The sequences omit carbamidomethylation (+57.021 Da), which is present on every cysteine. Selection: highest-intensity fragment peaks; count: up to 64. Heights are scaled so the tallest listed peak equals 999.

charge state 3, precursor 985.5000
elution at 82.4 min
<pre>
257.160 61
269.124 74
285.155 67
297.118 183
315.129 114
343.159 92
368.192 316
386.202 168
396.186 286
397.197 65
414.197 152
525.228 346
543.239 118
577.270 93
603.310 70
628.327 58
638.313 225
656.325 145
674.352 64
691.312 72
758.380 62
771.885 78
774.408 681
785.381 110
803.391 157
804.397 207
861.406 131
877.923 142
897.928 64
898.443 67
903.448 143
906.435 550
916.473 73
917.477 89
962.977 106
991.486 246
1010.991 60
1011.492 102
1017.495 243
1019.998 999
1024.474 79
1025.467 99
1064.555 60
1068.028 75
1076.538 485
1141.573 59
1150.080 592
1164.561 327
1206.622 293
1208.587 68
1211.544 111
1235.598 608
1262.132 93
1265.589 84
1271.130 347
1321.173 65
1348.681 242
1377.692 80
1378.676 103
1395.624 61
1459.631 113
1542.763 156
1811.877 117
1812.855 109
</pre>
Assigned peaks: 774.408: y8 | 903.448: y9 | 1017.495: y10 | 1164.561: y11 | 1235.598: y12 | 1348.681: y13 | 1542.763: y15 | 771.885: y15^2+ | 877.923: y17^2+ | 1811.877: y18 | 906.435: y18^2+ | 962.977: y19^2+ | 991.486: y20^2+ | 1019.998: y21^2+ | 1076.538: y22^2+ | 1150.080: y23^2+ | 1206.622: y24^2+ | 1271.130: y25^2+ | 1377.692: y28^2+ | 315.129: b4 | 414.197: b5 | 543.239: b6 | 656.325: b7 | 803.391: b8 | 916.473: b9 | 603.310: y6-17 | 897.928: y18-17^2+ | 1010.991: y21-18^2+ | 1011.492: y21-17^2+ | 1068.028: y22-17^2+ | 1262.132: y25-18^2+ | 297.118: b4-18 | 396.186: b5-18 | 525.228: b6-18 | 638.313: b7-18 | 785.381: b8-18 | 386.202: a5 | 628.327: a7 | 285.155: int(AGGV) | 343.159: int(GGVE)
Peptide: EAGGVELFIGGIGPDGHIAFNEPGSSLASR
ID confidence: 90%
Mods: none | Chemical formula: C130H200N36O43 | Monoisotopic mass: 2953.4570 Da | Precursor error: +7.2 ppm | Intensity explained: 80% | Protein: Glucosamine-6-phosphate isomerase (100115436, A0A7M7GHZ8) | Observed mass: 2953.478 Da

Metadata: organism=Nasonia vitripennis. Enzyme: trypsin. For these measurements the instrument was Q Exactive HF.